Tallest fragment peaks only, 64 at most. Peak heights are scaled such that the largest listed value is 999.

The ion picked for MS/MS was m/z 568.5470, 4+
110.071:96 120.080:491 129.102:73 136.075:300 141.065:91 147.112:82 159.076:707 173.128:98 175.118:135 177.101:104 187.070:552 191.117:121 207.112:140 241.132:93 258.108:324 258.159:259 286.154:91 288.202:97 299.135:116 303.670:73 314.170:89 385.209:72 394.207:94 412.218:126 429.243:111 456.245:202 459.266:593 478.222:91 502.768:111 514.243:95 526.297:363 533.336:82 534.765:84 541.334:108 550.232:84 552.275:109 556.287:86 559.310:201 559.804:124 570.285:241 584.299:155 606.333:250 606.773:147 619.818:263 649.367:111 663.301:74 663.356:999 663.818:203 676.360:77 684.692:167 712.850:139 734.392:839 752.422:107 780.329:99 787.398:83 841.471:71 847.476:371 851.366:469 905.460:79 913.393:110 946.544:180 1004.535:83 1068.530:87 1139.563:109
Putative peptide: N(deam)AAYYSPHGHILVLAGFGNLR (0.98)
Formula: C105H155N29O28; Monoisotopic mass: 2270.1596 Da; Precursor mass error: -0.3 ppm; Explained intensity: 52%; Bond coverage: 13 of 20; Species: Homo sapiens
Annotation: immonium H (110.071), immonium F (120.080), immonium Y (136.075), a2 (159.076), y1 (175.118), b2 (187.070), b3 (258.108), y2 (288.202), y5²⁺ (303.670), y4 (459.266), b10²⁺ (550.232), y5 (606.333), b11²⁺ (606.773), y6 (663.356), b13²⁺ (712.850), y7 (734.392), y14²⁺ (752.422), y8 (847.476), y9 (946.544)

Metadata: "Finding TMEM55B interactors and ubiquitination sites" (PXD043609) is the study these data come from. The sample under study is from Homo sapiens. Sample conditions: strain: U2OS; material: cells; genotype: overexpression of TMEM55B-GFP; extract: GFP immunoprecipitation, gel bands. Cleavage enzyme: trypsin. Instrument: Orbitrap Fusion Lumos; fragmentation: HCD.